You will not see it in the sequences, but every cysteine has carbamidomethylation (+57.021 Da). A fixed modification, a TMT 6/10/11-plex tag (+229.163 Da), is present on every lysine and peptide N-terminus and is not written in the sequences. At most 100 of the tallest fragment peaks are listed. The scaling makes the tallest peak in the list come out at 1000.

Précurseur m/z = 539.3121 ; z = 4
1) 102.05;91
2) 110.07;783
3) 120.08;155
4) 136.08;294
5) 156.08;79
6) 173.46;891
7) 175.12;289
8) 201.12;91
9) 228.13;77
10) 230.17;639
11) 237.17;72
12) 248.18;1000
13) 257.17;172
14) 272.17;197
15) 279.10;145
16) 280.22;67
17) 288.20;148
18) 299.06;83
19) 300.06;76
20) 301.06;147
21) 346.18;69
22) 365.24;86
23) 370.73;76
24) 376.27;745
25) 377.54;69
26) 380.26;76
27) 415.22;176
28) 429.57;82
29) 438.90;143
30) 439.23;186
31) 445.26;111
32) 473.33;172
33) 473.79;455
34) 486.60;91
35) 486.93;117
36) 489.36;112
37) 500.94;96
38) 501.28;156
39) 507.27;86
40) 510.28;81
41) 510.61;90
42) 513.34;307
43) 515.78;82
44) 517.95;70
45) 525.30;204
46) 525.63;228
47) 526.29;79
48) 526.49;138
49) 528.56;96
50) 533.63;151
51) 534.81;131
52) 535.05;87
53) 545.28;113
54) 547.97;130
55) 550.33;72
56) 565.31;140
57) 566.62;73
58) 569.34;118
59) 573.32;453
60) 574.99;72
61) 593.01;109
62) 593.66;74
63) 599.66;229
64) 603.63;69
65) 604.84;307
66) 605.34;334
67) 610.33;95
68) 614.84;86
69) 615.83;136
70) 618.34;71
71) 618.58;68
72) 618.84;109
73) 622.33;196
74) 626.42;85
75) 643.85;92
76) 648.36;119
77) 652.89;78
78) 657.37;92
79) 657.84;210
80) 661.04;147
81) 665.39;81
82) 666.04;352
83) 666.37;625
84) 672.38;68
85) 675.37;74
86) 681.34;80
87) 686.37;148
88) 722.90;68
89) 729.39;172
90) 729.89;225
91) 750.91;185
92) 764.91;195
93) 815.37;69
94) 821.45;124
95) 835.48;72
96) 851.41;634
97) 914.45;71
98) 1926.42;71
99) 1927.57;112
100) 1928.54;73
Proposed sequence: none found
Neutral mass: 2153.219 Da

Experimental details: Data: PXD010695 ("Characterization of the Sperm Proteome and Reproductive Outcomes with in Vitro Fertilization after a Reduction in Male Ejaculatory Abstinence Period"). Derived from Homo sapiens. Conditions of this sample: material: sperm from semen; clinical group: normal. Digested with trypsin. The peptide ions were fragmented by HCD; the mass spectrometer was Orbitrap Fusion.